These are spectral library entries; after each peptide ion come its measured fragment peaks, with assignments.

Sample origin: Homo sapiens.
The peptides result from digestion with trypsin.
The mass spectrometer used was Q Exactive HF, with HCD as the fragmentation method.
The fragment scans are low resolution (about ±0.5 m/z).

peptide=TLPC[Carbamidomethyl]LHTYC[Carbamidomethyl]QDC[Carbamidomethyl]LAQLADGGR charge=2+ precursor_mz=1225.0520
126.10 166
138.15 292
167.15 210
169.23 92
175.05 95 y1
185.33 103
187.23 301 a2
204.09 163
230.07 178
239.22 91
251.16 87
258.09 615
272.18 97 y3-NH3
280.23 169
289.23 999 y3
311.09 94
343.23 140
365.11 96
371.12 395
404.24 169 y4
438.87 128
454.25 107 b4-H2O
466.31 127
467.47 106
472.19 202 b4
475.31 188 y5
476.38 90
480.19 228
508.21 234
553.31 98
557.27 140 a5
558.18 89
566.94 124
585.67 97
588.26 335 y6
591.27 198
609.29 105
613.26 90
641.44 105
694.23 102
703.64 102
716.60 174
722.42 132 b6
787.40 210 y8
805.28 122
823.51 133 b7
854.30 98
912.17 92
923.66 99
932.77 121
967.46 87
1006.60 96
1010.67 167
1050.63 117
1055.05 106
1060.51 678 y10
1061.40 173 y10+i
1109.45 145
1118.11 164 y19²⁺
1175.53 273 y11
1176.63 86 y11+i
1207.67 115
1303.64 167 y12
1463.61 241 y13
Match confidence: confident, 99%

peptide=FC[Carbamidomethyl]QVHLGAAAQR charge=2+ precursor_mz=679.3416
120.19 64
129.18 136
159.15 58
165.15 252
175.10 331 y1
200.21 129
228.16 59
237.16 60
251.17 162
252.15 67
280.18 84 a2
289.14 150
291.12 66 b2-NH3
308.13 357 b2
325.14 99
340.17 58
341.24 70
345.19 103
357.15 61 y3-NH3
388.26 67
399.28 85
405.19 60
406.26 62
412.29 209 y8²⁺
436.19 315 b3
445.21 79 y4
450.29 72
467.21 59
482.23 71
483.21 151
505.31 64
516.40 117 y5
517.21 78
535.18 146 b4
536.00 60 b4+i
551.47 132
556.20 67
573.24 863 y6
574.23 142 y6+i
589.64 62
597.98 62
605.86 109 y11²⁺
615.28 746
616.37 79
638.51 66
644.37 145 a5
645.52 69
646.45 85
647.25 101
649.31 85
651.48 64
661.30 236
662.35 174
672.26 157 b5
686.41 653 y7
687.39 109 y7+i
737.39 83
785.28 59 b6
806.41 73 y8-NH3
823.49 999 y8
824.47 187 y8+i
922.53 297 y9
1050.63 220 y10
1051.55 76 y10+i
Match confidence: confident, 99%

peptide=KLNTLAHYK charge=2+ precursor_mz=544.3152
129.11 999 y1-H2O
130.16 153
136.19 214 immonium Y
147.18 212 y1
165.09 223
197.20 207
217.13 135
218.19 89
224.25 86 b2-H2O
225.21 122 b2-NH3
238.09 114
245.09 93
251.24 104
289.15 102
294.30 94
301.13 121
310.23 373 y2
311.16 103
327.26 132
338.17 81 b3-H2O
360.30 86
372.19 96
389.82 200
396.01 83
398.22 85
400.14 81
431.43 111
433.75 101
440.02 80
447.13 325 y3
454.71 145
458.86 140
459.74 112
472.04 134
475.39 407
480.22 163
481.09 174
487.04 90
490.21 389
491.26 98
500.19 91
509.16 182
518.24 245 y4
526.22 241
527.11 207
535.24 120 prec-H2O²⁺
535.87 126
537.38 190
605.32 91
623.38 88 b6-H2O
631.31 91 y5
641.30 128
700.44 106
732.44 161 y6
750.43 122
761.54 85
778.48 216 b7
813.16 90
829.50 83
846.47 549 y7
847.45 118 y7+i
941.52 102 b8
959.55 396 y8
960.58 126 y8+i
Match confidence: confident, 99%

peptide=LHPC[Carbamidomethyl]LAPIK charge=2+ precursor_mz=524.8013
129.10 143 y1-H2O
130.15 103
136.12 129
147.12 173 y1
166.06 415
167.10 93
171.15 300
175.21 131
178.20 139
183.13 64
185.26 58
195.05 122
211.18 70
223.10 387 a2
233.16 72 b2-H2O
234.12 440
235.11 69
237.21 59
249.19 71
251.17 902 b2
258.12 162
261.18 85
280.07 63
284.18 58
288.17 69
290.24 85
298.19 68
302.09 60
338.27 62
339.27 62
357.20 436 y3
358.33 60 y3+i
362.25 65
371.15 349
372.35 60
393.21 60
399.92 79 y7²⁺
411.23 72 y4-NH3
414.26 76
419.28 75
420.22 68
428.28 144 y4
442.26 318
443.24 59
468.27 120 y8²⁺
489.15 63
492.49 98
504.24 97
506.25 107
507.20 107
537.19 133
539.25 73
541.42 64 y5
579.34 72
624.31 70
650.48 90
660.47 60
692.48 122 b6
731.39 125
794.43 63
798.48 999 y7
799.43 150 y7+i
878.46 188
879.41 73
Match confidence: confident, 99%

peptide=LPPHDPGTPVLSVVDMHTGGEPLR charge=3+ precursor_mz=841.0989
129.16 166
147.17 150
175.13 261 y1
183.14 144 a2
185.07 109
197.18 195
211.30 206
213.23 114
225.20 116
228.18 154
235.12 178
243.13 124
244.19 138
253.10 174
258.22 105
260.16 170
271.14 169 y2-NH3
284.15 116
285.22 112
288.29 138 y2
299.21 221
300.30 111
341.22 107
350.12 164
353.22 120
370.24 143
385.26 168 y3
397.21 119
398.35 131
424.36 146
436.02 111
447.22 147
456.29 129
477.25 147
512.48 147
553.28 999 y5-H2O
554.37 140 y5-H2O+i
587.42 148
600.38 117
614.36 264
615.29 203
628.33 137 y6
631.19 179
701.37 105
729.33 245 y7
733.99 541
808.47 165
815.50 121 b8
816.39 106
866.38 151 y8
867.38 110
924.28 108
997.48 152 y9
1011.58 205 b10
1056.55 109
1083.47 125
1112.62 153 y10
1128.59 601
1129.52 192
1170.51 168
1207.56 166
1211.55 164 y11
1283.69 190
1397.66 185 y13
Match confidence: confident, 99%